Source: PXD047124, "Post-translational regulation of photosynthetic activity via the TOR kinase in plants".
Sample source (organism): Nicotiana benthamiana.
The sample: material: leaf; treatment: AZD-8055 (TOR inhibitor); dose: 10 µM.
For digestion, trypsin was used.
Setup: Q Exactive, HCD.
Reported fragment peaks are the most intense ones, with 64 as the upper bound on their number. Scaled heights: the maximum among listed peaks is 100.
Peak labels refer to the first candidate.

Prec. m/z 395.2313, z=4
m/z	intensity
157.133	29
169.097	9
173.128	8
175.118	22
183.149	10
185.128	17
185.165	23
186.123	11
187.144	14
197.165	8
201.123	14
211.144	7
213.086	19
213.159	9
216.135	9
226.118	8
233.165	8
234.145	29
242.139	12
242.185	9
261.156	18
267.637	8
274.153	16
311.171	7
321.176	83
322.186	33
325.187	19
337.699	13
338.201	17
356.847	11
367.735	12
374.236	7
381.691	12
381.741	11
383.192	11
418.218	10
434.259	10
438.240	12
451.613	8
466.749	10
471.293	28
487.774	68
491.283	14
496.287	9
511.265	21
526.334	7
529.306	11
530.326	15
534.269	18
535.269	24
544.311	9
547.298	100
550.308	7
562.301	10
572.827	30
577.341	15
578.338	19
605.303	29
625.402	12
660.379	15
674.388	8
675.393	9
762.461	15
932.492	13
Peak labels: 234.15 is y2 +SK, 321.18 is y3 +S, 434.26 is y4 +I, 491.28 is y5 +G, 213.16 is b2 +VL, 526.33 is b4 +K[Carbamidomethyl]Q, 625.40 is b5 +V, 762.46 is b6 +H, 487.77 is b8^2 +PD, 544.31 is b9^2 +I, 572.83 is b10^2 +G, 216.14 is y2-H2O, 185.17 is a2, 383.19 is int PDIG, 550.31 is int K[Carbamidomethyl]QVH
Possible identities:
* VLK[Carbamidomethyl]QVHPDIGISSK 40%
* [Carbamidomethyl]-VLKQVHPDIGISSK 35%
The site of the modification is ambiguous.